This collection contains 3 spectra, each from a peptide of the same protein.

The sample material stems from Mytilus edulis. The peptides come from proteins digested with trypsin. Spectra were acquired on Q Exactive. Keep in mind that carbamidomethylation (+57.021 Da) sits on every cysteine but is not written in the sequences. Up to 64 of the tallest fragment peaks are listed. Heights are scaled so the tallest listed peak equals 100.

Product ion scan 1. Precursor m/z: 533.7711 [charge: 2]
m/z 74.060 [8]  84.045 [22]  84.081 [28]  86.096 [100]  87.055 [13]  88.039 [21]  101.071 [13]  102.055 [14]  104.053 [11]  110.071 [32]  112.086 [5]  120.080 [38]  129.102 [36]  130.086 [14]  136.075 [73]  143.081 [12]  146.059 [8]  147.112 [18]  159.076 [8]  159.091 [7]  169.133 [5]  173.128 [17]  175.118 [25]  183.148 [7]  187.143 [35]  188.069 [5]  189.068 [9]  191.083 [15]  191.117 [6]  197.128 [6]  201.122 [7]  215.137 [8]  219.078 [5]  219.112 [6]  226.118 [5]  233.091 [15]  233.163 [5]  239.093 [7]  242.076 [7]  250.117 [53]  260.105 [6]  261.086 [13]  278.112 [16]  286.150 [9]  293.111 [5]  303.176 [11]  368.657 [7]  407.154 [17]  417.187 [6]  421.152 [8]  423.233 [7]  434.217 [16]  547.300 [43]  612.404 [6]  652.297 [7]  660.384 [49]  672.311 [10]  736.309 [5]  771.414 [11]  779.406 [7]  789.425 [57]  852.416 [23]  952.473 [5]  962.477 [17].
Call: NYEILMQR
Match confidence: 99%
Not ruled out: none
Interpreted peaks: E-H2O immonium (84.05), L/I immonium (86.10), a1+ (87.06), Q immonium (101.07), E immonium (102.06), M immonium (104.05), R-NH3 immonium (112.09), Y immonium (136.08), y1+ (175.12), a2+ (250.12), b2-H2O+ (260.11), b2-NH3+ (261.09), b2+ (278.11), y2-NH3+ (286.15), internal-YE (293.11), y2+ (303.18), b3+ (407.15), y3-NH3+ (417.19), y3+ (434.22), y4+ (547.30), y5+ (660.38), y6-H2O+ (771.41), y6+ (789.43)

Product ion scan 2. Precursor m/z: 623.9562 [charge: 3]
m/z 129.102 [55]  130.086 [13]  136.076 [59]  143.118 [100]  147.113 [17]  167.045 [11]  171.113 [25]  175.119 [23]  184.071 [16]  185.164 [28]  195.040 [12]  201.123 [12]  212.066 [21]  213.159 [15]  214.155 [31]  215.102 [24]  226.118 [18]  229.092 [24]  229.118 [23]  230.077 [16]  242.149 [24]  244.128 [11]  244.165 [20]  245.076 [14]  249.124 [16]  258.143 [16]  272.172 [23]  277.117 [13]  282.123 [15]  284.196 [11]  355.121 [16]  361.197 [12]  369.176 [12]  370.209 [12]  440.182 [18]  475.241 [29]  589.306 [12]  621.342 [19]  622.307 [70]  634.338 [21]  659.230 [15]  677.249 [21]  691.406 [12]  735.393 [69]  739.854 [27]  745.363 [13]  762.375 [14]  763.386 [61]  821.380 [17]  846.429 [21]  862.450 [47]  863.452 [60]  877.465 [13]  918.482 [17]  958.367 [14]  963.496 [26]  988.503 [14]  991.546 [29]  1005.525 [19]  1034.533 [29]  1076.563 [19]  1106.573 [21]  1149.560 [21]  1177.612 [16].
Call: NNYGDEADKQLFNWR
Match confidence: 99%
Not ruled out: none
Interpreted peaks: Y immonium (136.08), y1+ (175.12), b2-NH3+ (212.07), b2+ (229.09), y2+ (361.20), y3+ (475.24), y9++ (589.31), y4+ (622.31), y5+ (735.39), y12++ (739.85), y13++ (821.38), y6-NH3+ (846.43), y6+ (863.45), y7+ (991.55), y8+ (1106.57), y9+ (1177.61)
Looks chimeric with: VDATVETSLGEK [z=2] - y1+ (147.11), b2+ (215.10), y6+ (634.34), y7+ (763.39), y8+ (862.45), y9+ (963.50), y10+ (1034.53), y11+ (1149.56)

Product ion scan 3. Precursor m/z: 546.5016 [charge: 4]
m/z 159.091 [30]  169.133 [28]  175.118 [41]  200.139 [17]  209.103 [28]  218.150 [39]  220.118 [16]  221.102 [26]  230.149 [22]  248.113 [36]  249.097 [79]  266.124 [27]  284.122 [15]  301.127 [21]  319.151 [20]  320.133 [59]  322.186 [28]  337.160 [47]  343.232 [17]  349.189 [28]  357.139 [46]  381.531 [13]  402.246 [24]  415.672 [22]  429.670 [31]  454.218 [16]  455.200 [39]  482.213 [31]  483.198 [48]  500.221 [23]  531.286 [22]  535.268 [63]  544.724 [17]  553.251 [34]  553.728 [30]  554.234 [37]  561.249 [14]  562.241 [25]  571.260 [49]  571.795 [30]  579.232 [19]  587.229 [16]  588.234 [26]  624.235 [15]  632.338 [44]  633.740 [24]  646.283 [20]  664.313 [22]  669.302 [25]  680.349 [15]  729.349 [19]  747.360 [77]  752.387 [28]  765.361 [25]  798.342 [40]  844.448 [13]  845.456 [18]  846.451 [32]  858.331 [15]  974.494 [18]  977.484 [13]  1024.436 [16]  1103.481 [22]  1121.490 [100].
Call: QHAYAFDTKPGSDTEWMAK
Match confidence: 99%
Not ruled out: none
Interpreted peaks: W immonium (159.09), y2-H2O+ (200.14), internal-HA (209.10), y2+ (218.15), internal-TK (230.15), b2-H2O+ (248.11), b2-NH3+ (249.10), b2+ (266.12), b3-H2O+ (319.15), b3-NH3+ (320.13), b3+ (337.16), y3+ (349.19), internal-PGSD (357.14), b4-H2O+ (482.21), b4-NH3+ (483.20), b4+ (500.22), y4+ (535.27), b5-H2O+ (553.25), b5-NH3+ (554.23), y10++ (561.25), b5+ (571.26), internal-PGSDTE (587.23), y5+ (664.31), y6+ (765.36), y9+ (1024.44), y10-H2O+ (1103.48), y10+ (1121.49)

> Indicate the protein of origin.
Uncharacterized protein (MEDL_50208, A0A8S3TVX0).

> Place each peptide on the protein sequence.
NYEILMQR (192-199), QHAYAFDTKPGSDTEWMAK (219-237), NNYGDEADKQLFNWR (295-309).

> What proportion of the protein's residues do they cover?
12% coverage, from 42 of 342 residues.